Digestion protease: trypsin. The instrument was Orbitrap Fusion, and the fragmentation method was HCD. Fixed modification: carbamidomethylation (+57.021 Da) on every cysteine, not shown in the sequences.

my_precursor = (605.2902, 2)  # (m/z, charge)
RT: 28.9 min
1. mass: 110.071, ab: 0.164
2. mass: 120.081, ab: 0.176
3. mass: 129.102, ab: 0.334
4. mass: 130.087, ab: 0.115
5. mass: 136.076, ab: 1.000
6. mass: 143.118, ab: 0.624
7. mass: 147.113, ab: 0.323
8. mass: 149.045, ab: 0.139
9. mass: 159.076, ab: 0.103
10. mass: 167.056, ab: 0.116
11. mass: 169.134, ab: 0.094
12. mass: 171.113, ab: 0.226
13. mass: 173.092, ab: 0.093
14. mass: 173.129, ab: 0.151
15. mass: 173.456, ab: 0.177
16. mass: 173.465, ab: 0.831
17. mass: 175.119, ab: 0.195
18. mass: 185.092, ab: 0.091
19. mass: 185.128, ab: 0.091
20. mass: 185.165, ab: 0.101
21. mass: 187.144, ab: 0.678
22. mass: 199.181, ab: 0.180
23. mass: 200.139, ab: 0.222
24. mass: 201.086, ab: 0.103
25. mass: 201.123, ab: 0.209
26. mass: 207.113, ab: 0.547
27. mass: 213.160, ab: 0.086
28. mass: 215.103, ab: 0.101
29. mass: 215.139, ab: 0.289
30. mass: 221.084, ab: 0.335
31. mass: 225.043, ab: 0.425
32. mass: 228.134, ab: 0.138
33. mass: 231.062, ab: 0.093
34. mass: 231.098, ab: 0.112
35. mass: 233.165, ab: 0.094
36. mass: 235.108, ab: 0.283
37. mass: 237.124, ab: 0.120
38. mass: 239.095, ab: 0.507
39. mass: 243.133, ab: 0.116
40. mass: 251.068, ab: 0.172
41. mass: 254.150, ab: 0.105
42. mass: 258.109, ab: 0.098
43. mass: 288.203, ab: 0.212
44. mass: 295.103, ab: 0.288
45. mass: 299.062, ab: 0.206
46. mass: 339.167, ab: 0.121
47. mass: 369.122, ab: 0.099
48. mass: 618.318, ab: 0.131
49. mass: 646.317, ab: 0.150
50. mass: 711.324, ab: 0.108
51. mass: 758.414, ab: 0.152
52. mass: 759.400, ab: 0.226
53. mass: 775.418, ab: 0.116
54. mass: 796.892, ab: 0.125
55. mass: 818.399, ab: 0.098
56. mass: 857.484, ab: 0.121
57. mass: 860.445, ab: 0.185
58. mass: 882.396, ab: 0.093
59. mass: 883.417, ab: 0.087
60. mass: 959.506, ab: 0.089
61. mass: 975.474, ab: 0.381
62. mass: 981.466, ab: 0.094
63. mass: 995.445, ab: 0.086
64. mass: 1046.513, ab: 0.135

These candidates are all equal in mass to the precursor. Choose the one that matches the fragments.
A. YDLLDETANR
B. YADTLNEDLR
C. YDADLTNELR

Candidate B, YADTLNEDLR.

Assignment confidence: 99%
Fragment ions: 136.076: imm. Y, 207.113: a2, 975.474: y8, 235.108: b2, 759.400: y6, 288.203: y2, 175.119: y1, 860.445: y7, 646.317: y5, 1046.513: y9